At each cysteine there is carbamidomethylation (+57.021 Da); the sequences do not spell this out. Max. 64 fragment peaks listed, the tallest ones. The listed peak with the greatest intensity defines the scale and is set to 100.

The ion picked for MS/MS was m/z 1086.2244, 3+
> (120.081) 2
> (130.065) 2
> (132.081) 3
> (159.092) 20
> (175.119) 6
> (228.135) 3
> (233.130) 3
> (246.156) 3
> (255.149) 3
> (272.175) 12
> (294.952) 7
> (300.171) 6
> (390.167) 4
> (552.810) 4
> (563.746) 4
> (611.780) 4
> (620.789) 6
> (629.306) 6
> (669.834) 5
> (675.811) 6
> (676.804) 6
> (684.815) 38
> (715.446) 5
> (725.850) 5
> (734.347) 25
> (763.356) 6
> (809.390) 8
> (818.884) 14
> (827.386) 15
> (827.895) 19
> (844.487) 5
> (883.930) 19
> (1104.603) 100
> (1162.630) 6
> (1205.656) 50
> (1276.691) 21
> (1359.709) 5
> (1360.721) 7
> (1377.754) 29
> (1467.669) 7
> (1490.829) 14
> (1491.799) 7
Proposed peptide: ELTQM(ox)HLDAGQQVWLITATPYELAATIAR [good, 90%]
Modified residues: oxidation on M5; Chemical formula: C145H230N38O45S; Monoisotopic mass: 3255.6598 Da; Precursor error: -2.6 ppm; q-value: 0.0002; Protein: Phosphoserine phosphatase SerB1 (serB1, P9WGJ3); Position in protein: 153-181; Protein's organism: Mycobacterium tuberculosis
Fragment matches: Imm-W = 159.09, y1 = 175.12, int(QV) = 228.14, y2 = 246.16, int(WL-CO) = 272.18, int(WL) = 300.17, int(PYE) = 390.17, y10++ = 552.81, b11-H2O++ = 611.78, b11++ = 620.79, b12-H2O++ = 675.81, b12++ = 684.82, y7 = 715.45, b13++ = 734.35, b14-NH3++ = 818.88, b14++ = 827.39, b14++ 13C = 827.90, y8 = 844.49, b15++ = 883.93, y10 = 1104.60, y11 = 1205.66, y12 = 1276.69, y13-H2O = 1359.71, y13-NH3 = 1360.72, y13 = 1377.75, b13 = 1467.67, y14 = 1490.83

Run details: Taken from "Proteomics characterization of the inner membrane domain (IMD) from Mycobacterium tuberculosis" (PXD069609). The sample is from Mycobacterium tuberculosis TBR27. Recorded for this sample: material: inner membrane domain fraction; medium: Middlebrook 7H9 with OADC. Digestion was done with trypsin. MS instrument: Q Exactive.